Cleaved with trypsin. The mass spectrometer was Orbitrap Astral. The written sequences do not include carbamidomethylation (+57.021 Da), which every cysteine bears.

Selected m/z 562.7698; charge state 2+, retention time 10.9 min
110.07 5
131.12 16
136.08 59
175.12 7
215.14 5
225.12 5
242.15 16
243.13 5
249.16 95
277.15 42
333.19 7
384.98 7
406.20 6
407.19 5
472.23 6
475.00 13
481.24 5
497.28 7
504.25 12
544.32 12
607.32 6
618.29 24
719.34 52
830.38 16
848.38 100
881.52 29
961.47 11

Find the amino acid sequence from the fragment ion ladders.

With m/z 562.7698 and charge 2+, the precursor has a neutral mass of 1123.525 Da.

From a start of water plus a proton (19.018), the y ions read from the C-terminal end:
y1 175.12: +156.10 = R
y3 333.19: +158.07 = a gap that fits A + S, or G + T (order open)
y5 504.25: +171.06 = a gap that fits G + N (order open)
y6 618.29: +114.04 = N
y7 719.34: +101.05 = T
y8 848.38: +129.04 = E
y9 961.47: +113.09 = L/I
Remainder from the last y ion to MH+: 163.06 = Y

Reading from the N-terminal end, the b series starts at a proton (1.007):
b2 277.15: +276.14 = a gap that fits L/I + Y (order open)
b3 406.20: +129.05 = E

Reading, N- to C-terminus: YLETN[171.06 Da][158.07 Da]R (unresolved stretches are given as masses). Each L may be isoleucine.

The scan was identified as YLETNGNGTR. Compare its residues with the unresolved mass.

171.06: GN, 171.064 by calculation
158.07: GT, 158.069 by calculation
Total: 1123.526 Da calculated, 1123.525 Da from the precursor.

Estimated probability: 99%
Explained peaks: 136.08 = immonium Y, 175.12 = y1, 215.14 = LE-28 internal, 225.12 = LE-18 internal, 243.13 = LE internal, 249.16 = a2, 277.15 = b2, 333.19 = y3, 406.20 = b3, 472.23 = y9-18^2+, 481.24 = y9^2+, 504.25 = y5, 618.29 = y6, 719.34 = y7, 830.38 = y8-18, 848.38 = y8, 961.47 = y9